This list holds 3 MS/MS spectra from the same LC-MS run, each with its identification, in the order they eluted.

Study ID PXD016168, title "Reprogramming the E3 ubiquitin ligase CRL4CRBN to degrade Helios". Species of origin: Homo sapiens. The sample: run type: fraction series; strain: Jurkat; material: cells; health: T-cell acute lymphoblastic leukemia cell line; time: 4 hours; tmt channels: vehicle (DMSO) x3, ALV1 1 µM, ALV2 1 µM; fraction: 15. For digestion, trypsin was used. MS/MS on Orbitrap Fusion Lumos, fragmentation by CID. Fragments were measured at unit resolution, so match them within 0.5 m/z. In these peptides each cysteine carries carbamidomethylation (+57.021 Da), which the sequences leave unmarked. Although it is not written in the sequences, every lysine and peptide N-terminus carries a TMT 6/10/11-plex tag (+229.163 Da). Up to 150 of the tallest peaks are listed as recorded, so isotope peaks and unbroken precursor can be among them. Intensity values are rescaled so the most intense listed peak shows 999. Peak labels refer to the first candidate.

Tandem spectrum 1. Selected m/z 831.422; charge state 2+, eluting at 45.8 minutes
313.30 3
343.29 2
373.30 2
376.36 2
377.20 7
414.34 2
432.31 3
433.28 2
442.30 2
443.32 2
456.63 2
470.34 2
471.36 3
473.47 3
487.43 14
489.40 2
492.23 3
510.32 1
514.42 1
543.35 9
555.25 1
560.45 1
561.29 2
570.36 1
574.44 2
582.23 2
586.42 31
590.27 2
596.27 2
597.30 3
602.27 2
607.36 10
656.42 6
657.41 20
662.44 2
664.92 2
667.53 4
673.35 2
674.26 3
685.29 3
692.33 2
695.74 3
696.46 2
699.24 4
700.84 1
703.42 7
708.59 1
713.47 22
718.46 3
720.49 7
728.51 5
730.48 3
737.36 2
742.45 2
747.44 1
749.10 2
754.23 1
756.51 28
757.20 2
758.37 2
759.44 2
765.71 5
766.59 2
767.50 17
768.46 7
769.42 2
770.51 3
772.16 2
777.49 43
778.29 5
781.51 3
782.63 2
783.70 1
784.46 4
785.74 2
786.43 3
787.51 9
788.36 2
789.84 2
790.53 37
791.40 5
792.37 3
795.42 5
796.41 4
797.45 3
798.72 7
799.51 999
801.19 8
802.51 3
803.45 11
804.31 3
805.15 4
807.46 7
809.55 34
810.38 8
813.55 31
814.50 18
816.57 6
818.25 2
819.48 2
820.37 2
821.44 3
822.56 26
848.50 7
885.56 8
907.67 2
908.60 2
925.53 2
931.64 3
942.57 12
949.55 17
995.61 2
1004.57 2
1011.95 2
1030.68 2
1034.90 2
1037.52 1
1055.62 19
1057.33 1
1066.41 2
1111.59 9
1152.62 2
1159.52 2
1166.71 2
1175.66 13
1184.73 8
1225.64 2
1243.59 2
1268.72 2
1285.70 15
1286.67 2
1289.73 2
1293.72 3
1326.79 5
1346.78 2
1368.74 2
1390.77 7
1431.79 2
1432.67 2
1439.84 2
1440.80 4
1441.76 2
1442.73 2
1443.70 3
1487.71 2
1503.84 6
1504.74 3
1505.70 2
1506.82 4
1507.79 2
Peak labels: 713.47 y6, 822.56 parent-H2O 2+
Proposed peptide: M(ox)TEIQTPENTPR, probability 90%

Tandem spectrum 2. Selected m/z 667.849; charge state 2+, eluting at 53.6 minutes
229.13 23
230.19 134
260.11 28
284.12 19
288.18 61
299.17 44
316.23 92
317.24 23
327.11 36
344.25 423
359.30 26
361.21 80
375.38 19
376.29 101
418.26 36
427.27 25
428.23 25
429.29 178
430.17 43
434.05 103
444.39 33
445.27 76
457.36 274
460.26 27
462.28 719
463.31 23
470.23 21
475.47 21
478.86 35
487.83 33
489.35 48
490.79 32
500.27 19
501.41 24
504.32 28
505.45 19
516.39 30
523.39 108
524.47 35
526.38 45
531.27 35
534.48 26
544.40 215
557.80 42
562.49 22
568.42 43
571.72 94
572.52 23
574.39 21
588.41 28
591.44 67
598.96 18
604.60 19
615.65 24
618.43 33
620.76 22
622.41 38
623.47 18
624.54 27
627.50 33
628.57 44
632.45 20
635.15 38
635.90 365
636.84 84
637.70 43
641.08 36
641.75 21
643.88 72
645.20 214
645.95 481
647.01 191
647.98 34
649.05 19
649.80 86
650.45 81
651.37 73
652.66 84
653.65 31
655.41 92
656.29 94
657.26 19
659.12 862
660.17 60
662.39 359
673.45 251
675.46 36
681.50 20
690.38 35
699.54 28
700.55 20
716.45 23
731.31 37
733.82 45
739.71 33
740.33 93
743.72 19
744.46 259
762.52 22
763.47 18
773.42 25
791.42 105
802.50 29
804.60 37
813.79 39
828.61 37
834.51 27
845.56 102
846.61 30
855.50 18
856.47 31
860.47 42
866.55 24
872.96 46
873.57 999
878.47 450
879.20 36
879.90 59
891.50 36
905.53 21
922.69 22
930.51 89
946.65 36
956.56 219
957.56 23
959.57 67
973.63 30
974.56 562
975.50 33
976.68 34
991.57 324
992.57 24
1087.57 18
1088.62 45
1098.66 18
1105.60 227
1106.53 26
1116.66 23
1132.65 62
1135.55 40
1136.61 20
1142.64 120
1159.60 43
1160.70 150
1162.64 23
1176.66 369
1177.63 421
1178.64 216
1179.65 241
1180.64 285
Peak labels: 361.21 y2, 462.28 y3, 591.44 y4, 662.39 y5, 791.42 y6, 878.47 y7, 991.57 y8, 344.25 b1, 457.36 b2, 544.40 b3, 673.45 b4, 744.46 b5, 873.57 b6, 974.56 b7, 1160.70 b8, 445.27 y3-NH3, 773.42 y6-H2O, 860.47 y7-H2O, 526.38 b3-H2O, 655.41 b4-H2O, 855.50 b6-H2O, 856.47 b6-NH3, 956.56 b7-H2O, 1142.64 b8-H2O, 316.23 a1, 429.29 a2, 516.39 a3, 845.56 a6, 659.12 parent-H2O 2+, 463.31 y3 isotope, 975.50 b7 isotope, 992.57 y8 isotope
Proposed peptide: NLSEAETWR, probability 99%

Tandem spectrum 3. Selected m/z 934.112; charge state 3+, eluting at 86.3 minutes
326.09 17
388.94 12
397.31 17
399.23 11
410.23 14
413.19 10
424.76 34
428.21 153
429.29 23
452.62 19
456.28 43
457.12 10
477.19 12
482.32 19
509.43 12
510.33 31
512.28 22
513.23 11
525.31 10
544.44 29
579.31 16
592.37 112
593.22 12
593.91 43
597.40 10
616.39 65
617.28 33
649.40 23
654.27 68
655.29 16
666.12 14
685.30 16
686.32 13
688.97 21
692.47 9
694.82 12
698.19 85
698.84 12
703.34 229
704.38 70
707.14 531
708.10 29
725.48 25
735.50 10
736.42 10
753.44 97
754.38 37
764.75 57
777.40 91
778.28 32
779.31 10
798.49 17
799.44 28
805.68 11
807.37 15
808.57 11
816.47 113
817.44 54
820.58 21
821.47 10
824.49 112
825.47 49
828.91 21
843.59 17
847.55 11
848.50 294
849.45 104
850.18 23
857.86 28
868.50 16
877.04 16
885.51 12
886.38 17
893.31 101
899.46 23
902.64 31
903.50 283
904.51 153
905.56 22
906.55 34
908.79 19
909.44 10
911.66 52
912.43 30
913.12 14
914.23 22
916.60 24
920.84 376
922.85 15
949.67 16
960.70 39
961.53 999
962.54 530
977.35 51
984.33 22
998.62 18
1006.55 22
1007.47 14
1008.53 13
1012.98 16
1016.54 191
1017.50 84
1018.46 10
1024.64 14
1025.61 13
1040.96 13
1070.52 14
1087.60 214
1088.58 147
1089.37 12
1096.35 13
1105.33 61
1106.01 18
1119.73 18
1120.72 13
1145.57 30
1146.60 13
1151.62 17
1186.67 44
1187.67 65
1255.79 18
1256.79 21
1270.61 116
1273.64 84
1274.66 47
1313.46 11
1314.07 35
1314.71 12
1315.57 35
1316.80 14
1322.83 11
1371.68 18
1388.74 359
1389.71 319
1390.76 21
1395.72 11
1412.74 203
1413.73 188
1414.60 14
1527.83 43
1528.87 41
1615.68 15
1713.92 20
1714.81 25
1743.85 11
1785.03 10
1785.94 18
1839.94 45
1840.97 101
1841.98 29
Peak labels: 456.28 y4, 616.39 y5, 703.34 y6, 816.47 y7, 903.50 y8, 1016.54 y9, 1087.60 y10, 544.44 y10 2+, 1186.67 y11, 593.91 y11 2+, 1315.57 y12, 1412.74 y13, 707.14 y13 2+, 1527.83 y14, 1839.94 y17, 920.84 y17 2+, 1105.33 y21 2+, 592.37 b3, 777.40 b5, 961.53 b7, 1145.57 b9, 1273.64 b10, 1388.74 b11, 893.31 b15 2+, 698.19 y13-H2O 2+, 848.50 b6 or b14-H2O 2+, 457.12 y4 isotope, 593.22 b3 isotope, 617.28 y5 isotope, 704.38 y6 isotope, 778.28 b5 isotope, 817.44 y7 isotope, 904.51 y8 isotope, 962.54 b7 isotope, 1017.50 y9 isotope, 1088.58 y10 isotope, 1146.60 b9 isotope, 1274.66 b10 isotope, 1389.71 b11 isotope, 1413.73 y13 isotope, 1528.87 y14 isotope
Proposed peptide: SCDGQALPSQDPEVALSLSCGHSR, probability 99%